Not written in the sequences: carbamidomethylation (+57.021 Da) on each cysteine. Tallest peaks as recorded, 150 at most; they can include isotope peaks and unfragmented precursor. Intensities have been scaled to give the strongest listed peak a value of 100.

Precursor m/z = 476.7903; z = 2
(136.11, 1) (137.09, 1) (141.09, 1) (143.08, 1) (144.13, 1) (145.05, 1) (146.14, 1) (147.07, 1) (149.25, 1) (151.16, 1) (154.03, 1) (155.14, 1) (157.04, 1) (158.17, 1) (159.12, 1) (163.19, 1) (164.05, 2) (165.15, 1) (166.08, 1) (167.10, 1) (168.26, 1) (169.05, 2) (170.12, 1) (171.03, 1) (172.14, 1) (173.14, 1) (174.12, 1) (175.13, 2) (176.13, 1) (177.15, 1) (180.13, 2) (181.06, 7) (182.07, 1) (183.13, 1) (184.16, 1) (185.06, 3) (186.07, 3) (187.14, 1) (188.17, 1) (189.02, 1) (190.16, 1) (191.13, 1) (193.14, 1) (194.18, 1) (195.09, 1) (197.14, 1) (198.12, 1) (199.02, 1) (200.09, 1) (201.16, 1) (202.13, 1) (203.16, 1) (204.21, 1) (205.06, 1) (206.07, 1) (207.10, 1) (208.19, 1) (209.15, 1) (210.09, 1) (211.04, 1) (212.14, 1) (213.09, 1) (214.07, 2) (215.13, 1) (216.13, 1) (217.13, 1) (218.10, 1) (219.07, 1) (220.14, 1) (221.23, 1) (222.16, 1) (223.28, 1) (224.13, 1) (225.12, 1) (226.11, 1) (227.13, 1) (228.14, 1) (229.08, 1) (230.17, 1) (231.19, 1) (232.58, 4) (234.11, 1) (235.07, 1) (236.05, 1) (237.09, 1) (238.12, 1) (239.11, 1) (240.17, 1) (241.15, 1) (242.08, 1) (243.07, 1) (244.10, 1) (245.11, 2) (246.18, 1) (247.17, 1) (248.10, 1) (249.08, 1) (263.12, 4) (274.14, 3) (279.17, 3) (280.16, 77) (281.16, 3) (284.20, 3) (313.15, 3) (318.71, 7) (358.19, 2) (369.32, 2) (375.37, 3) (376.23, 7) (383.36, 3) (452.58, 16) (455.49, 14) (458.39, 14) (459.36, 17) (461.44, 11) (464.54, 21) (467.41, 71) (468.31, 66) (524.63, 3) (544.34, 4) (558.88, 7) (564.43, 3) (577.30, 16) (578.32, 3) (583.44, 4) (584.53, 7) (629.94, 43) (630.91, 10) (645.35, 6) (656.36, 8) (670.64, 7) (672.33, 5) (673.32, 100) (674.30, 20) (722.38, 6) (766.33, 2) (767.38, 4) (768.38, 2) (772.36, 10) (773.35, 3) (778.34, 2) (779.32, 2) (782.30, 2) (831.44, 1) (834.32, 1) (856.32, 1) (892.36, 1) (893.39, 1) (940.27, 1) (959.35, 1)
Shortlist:
- NVR(+6)PAEVR(+6) (98%)
PTMs: a heavy SILAC label on R3 and a heavy SILAC label on R8; Formula: C27[13C]12H69N15O12; Precursor error: +0.8 ppm; Intensity explained: 49%; Bonds covered: 4 of 7; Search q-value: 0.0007; Protein's organism: Homo sapiens
Fragment assignments:
181.06 → y1+
263.12 → y2-NH3+
280.16 → y2+
358.19 → b3-H2O+
376.23 → b3+
467.41 → parent-H2O++
544.34 → b5+
577.30 → y5+
578.32 → y5+ 13C
645.35 → a6+
656.36 → b6-NH3+
673.32 → b6+
674.30 → b6+ 13C
722.38 → y6-NH3+
772.36 → b7+
773.35 → b7+ 13C

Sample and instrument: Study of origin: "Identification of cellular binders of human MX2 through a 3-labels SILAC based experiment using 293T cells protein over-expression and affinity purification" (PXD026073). The specimen is from Homo sapiens. SILAC-labelled 293T cells transfected with tagged constructs; streptavidin affinity purification; pooled samples on SDS-PAGE, in-gel trypsin digestion; nanoLC C18 reversed phase, Orbitrap Velos Pro, data-dependent Top20 CID. Sample conditions: strain: 293T; material: cell lysate; extract: streptavidin affinity purification. Protein cleavage by trypsin. The mass spectrometer was LTQ Orbitrap Velos. Fragment m/z values are accurate only to about 0.5.